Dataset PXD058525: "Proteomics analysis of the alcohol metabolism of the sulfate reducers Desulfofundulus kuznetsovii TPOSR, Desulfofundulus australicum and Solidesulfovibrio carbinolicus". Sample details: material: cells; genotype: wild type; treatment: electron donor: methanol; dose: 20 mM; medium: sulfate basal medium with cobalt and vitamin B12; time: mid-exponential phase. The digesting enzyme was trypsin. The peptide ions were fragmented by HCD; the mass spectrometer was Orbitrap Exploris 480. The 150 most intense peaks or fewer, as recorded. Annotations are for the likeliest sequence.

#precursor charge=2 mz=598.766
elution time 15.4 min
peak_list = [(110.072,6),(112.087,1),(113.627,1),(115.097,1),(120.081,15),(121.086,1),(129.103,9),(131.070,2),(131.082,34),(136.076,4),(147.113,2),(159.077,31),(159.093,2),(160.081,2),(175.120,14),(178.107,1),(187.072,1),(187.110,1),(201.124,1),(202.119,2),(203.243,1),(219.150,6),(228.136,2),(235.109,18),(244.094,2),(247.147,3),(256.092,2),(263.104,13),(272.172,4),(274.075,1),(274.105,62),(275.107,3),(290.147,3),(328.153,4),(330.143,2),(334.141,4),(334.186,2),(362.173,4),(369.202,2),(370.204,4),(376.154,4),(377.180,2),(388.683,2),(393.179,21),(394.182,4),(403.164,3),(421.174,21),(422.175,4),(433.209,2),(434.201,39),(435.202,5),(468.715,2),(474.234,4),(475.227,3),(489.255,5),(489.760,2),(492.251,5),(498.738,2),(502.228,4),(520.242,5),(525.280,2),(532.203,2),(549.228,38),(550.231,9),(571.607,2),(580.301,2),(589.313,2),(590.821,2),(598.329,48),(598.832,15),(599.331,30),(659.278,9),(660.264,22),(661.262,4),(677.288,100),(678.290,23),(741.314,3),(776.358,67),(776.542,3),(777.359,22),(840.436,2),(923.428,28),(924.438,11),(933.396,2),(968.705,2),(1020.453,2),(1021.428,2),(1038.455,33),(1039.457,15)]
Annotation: y1 = 175.120, y2 = 290.147, y3 = 377.180, y4 = 434.201, y5 = 549.228, y6 = 677.288, y7 = 776.358, y7²⁺ = 388.683, y8 = 923.428, y9 = 1038.455, b2 = 159.077, b3 = 274.105, b4 = 421.174, b5 = 520.242, y5-NH3 = 532.203, y6-H2O = 659.278, y6-NH3 = 660.264, y6-H2O²⁺ = 330.143, y9-NH3 = 1021.428, b3-H2O = 256.092, b4-H2O = 403.164, b5-H2O = 502.228, a2 = 131.082, a4 = 393.179, a5 = 492.251, AD internal = 187.072, FV-CO internal = 219.150, VQ internal = 228.136, DF-CO internal = 235.109, QD internal = 244.094, FV internal = 247.147, DF internal = 263.104, ADF internal = 334.141, DFV internal = 362.173, ADFV internal = 433.209, immonium R-NH3 = 112.087, immonium F = 120.081, immonium F+i = 121.086, b2+i = 160.081, b3+i = 275.107, a4+i = 394.182, b4+i = 422.175, y4+i = 435.202, y5+i = 550.231, y6-NH3+i = 661.262, y6+i = 678.290, y7+i = 777.359, y8+i = 924.438, y9+i = 1039.457
Interpretation: SADFVQDGSDR
Confidence: 99%
Molecular formula: C48H73N15O21
Matched intensity: 79%
Observed mass: 1195.517 Da